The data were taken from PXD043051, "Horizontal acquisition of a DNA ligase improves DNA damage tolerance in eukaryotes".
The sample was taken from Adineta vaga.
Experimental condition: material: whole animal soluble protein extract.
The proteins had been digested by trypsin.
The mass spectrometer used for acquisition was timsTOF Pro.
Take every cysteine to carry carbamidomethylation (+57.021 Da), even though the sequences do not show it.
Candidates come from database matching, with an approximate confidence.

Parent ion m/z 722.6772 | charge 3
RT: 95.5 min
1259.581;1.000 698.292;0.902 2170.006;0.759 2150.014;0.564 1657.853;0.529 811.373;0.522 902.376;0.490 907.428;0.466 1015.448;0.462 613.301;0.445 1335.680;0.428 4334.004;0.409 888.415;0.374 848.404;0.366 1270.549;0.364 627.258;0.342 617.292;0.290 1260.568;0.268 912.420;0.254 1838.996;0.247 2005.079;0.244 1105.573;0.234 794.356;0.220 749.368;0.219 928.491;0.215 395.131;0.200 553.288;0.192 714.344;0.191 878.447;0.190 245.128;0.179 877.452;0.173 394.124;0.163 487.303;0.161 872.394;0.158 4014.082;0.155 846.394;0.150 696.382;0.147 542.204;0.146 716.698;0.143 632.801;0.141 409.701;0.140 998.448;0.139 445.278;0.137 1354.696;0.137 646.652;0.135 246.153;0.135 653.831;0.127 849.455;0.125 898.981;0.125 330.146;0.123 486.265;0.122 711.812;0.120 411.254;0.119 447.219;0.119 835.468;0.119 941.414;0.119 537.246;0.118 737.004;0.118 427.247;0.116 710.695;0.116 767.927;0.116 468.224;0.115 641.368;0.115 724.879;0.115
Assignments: 613.30 is y5, 749.37 is b6, 794.36 is int. PFICEF, 902.38 is y7, 907.43 is b8, 1015.45 is y8, 1259.58 is y10
Putative peptide: IFCTNLSAPFICEFFGDK
Match confidence: 0.90
Other candidates: none
Mods: only the fixed ones; Molecular formula: C100H144N22O28S2; Precursor error: +6.3 ppm; Share of listed intensity explained: 21%; Bonds covered: 5 of 17; Residues whose order the peaks leave open: I1-L6, S7-A8, P9-F10, C12-E13, F14-K18